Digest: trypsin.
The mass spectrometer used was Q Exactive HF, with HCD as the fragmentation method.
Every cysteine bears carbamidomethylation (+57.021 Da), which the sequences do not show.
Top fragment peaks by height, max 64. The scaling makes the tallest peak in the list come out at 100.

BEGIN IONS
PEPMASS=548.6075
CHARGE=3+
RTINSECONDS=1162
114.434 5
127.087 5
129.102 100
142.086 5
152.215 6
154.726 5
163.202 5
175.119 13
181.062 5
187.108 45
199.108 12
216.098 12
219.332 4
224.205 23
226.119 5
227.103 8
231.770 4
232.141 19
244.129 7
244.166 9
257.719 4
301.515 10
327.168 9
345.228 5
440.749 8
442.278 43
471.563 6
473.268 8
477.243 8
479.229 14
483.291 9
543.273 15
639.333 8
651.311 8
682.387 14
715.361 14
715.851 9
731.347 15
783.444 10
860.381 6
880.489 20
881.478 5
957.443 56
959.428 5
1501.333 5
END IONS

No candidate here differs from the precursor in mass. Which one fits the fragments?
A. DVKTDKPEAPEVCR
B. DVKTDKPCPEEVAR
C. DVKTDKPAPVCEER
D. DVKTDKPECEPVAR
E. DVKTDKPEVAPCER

Answer: D

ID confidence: 0.99
Interpreted peaks:
y1	175.119
a2	187.108
y3	345.228
y4	442.278
int(KTDK)	473.268
y12+++	477.243
y8++	479.229
y9++	543.273
y11++	651.311
y12++	715.361
y6	731.347
y7	860.381
y8	957.443